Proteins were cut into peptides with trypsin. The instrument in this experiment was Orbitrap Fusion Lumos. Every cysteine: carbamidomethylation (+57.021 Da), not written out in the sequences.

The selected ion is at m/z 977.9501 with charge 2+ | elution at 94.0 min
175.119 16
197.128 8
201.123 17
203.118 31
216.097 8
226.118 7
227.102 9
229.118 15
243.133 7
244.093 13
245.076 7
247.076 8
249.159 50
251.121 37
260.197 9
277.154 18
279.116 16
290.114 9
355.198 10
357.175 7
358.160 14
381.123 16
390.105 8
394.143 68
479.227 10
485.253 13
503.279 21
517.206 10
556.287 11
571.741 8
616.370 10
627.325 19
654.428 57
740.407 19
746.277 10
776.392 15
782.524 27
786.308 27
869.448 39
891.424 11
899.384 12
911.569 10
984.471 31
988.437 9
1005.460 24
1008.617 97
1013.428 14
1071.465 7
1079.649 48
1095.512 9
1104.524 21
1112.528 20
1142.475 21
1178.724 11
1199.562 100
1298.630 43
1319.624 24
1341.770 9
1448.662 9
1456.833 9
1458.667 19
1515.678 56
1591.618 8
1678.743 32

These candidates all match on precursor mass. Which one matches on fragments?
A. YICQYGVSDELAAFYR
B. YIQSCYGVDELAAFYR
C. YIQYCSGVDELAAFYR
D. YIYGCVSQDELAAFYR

Answer: D, YIYGCVSQDELAAFYR.

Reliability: almost certain, 99%
Fragment ions:
| m/z | ion |
|---|---|
| 175.119 | y1 |
| 249.159 | a2 |
| 277.154 | b2 |
| 358.160 | int(DEL) |
| 381.123 | int(YGC) |
| 479.227 | b4-18 |
| 485.253 | y3 |
| 556.287 | y4 |
| 627.325 | y5 |
| 740.407 | y6 |
| 869.448 | y7 |
| 984.471 | y8 |
| 1095.512 | y9-17 |
| 1112.528 | y9 |
| 1199.562 | y10 |
| 1298.630 | y11 |
| 1458.667 | y12 |
| 1515.678 | y13 |
| 1678.743 | y14 |